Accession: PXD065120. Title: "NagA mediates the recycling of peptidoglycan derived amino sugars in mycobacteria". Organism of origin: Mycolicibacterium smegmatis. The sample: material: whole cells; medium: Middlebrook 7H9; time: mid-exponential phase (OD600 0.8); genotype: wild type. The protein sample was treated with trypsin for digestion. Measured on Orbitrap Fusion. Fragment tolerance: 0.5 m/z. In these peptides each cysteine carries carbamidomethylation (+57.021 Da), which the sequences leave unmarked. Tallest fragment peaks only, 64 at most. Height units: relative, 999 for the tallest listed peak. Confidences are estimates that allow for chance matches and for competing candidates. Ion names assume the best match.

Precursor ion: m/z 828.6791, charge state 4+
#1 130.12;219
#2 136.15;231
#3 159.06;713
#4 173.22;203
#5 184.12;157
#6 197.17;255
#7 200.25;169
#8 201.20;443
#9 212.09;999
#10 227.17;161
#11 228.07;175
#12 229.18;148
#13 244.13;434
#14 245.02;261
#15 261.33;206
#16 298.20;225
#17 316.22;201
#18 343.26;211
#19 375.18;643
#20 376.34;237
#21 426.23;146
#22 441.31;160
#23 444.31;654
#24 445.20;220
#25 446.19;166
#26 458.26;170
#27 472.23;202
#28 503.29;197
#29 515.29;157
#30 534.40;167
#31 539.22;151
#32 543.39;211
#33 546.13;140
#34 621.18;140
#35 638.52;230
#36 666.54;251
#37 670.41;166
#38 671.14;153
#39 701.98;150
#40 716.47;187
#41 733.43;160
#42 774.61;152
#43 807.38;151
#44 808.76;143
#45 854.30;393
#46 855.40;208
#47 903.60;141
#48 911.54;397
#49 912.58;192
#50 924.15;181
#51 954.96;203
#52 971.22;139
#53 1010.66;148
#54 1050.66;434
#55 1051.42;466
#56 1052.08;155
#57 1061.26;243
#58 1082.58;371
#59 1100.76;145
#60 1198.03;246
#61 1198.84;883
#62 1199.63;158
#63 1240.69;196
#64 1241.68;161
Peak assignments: 638.52: y5, 911.54: y8, 1010.66: y9, 1240.69: y11, 1050.66: y20^2, 924.15: y26^3, 201.20: b2, 444.31: b4, 543.39: b5, 426.23: b4-18, 173.22: a2, 136.15: immonium Y, 159.06: immonium W, 445.20: b4 M+1, 912.58: y8 M+1, 1241.68: y11 M+1
Suggested sequence: AEWGVPNYPVVPGHEIAGVVTEVGSEVTKYK (highly likely, 90%)
Elemental formula: C152H231N37O46
Theoretical neutral mass: 3310.6874 Da
Share of listed intensity explained: 29%
Bonds covered: 8 of 30
Measured neutral mass: 3310.687 Da